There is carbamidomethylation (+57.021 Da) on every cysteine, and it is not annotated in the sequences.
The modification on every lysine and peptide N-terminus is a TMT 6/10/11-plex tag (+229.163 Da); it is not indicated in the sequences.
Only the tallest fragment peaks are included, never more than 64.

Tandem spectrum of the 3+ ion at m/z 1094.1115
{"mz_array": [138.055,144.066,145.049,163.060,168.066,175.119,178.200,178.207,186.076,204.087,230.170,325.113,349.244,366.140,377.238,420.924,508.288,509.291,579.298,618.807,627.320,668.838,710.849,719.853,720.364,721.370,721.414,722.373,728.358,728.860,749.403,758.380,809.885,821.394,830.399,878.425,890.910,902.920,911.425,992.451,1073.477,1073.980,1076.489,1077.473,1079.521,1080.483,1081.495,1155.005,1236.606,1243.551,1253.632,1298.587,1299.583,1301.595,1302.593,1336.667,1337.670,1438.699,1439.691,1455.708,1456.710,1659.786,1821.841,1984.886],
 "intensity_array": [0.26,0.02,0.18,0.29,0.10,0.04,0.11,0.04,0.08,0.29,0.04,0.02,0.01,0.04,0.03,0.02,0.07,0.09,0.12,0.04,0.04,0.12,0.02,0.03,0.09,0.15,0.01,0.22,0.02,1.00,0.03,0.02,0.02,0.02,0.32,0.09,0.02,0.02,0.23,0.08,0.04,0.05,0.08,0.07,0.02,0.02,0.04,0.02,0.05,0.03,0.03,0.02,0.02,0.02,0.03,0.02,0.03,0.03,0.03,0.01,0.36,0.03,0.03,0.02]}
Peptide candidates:
1) FSDGLESN[Glycan:HexNAc2Hex10]R, 0.90
Modifications: an N-glycan of composition HexNAc2Hex10 on N8
Molecular formula: C126[13C]4H211N16[15N]O79
Mass error: +0.2 ppm
Intensity explained: 59%
Backbone bonds with an ion: 4 of 8
Observed mass: 3279.313 Da
Order not fixed by the main ion series: S2-D3, G4-L5, E6-N8
Ion assignments: 175.12 is y1 | 377.24 is b1 | 579.30 is b3 | 749.40 is b5 | 1079.52 is b8 | 349.24 is a1 | 138.06 is ox HexNAc fragment | 144.07 is ox HexNAc fragment | 168.07 is ox HexNAc-2H2O | 186.08 is ox HexNAc-H2O | 204.09 is ox HexNAc | 366.14 is ox HexHexNAc | 627.32 is Y0++ | 728.86 is Y1++ | 830.40 is Y2++ | 911.43 is Y3++ | 992.45 is Y4++ | 1073.48 is Y5++ | 1253.63 is Y0 | 1456.71 is Y1 | 1659.79 is Y2 | 1821.84 is Y3 | 230.17 is whole tag | 1073.98 is Y5++ isotope

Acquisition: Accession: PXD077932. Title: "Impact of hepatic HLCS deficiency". Species of origin: Mus musculus. Conditions of this sample: run type: fraction series; material: liver; genotype: Hlcs floxed; time: 24 h fasted; tmt mix: eGFP-injected control and iCre-injected Hlcs liver knockout; fraction: 12. Cleaved with trypsin. The mass spectrometer used was Orbitrap Fusion Lumos, with HCD as the fragmentation method.